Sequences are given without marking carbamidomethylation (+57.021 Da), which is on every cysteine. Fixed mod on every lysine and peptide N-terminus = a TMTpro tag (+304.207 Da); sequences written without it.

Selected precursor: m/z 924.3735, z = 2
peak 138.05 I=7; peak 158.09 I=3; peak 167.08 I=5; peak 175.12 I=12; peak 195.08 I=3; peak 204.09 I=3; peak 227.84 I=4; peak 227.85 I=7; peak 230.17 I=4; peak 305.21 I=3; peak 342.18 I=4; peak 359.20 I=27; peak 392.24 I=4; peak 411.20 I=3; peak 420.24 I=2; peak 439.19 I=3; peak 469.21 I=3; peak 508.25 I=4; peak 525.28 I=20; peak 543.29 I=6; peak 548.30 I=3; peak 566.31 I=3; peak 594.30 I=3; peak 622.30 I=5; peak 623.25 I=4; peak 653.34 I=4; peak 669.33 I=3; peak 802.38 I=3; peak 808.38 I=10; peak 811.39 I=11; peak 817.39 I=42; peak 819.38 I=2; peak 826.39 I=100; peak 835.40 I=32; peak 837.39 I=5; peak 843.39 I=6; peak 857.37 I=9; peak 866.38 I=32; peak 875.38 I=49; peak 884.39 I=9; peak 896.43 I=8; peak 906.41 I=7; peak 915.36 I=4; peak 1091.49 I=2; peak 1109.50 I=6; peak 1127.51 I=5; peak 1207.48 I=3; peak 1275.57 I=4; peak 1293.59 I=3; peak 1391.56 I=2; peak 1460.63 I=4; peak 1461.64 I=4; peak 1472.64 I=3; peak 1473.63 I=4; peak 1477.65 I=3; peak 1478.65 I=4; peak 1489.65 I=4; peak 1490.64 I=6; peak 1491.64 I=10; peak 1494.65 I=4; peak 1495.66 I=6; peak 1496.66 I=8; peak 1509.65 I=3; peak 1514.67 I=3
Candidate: SSSSS[Phospho]SSSGSPS[Phospho]PSR
Probability: 45%
Competing matches: SSSSSS[Phospho]SSGSPS[Phospho]PSR (40%); another sequence or form (15%)
Protein match: RNA-binding protein with serine-rich domain 1 (RNPS1, Q15287)
Protein positions: 114-128
Organism: Homo sapiens
Precursor neutral mass: 1846.732 Da
Peaks accounted for, taking the likeliest candidate: prec-H3PO4^2 875.38, y3 359.20, y5-H3PO4 525.28, y1 175.12, b7-H3PO4 896.43, y9-H3PO4 843.39, b10-H3PO4 1127.51, y5 623.25, y3-NH3 342.18, prec-H2O^2 915.36, b1 392.24, b4 653.34, b3 566.31, b3-H2O 548.30, y1-NH3 158.09, b10-H2O 1207.48, whole tag 305.21, y7-H3PO4 669.33, b12-H3PO4 1391.56

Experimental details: The sample derives from Homo sapiens. The protease here was trypsin. Fragmentation method: HCD.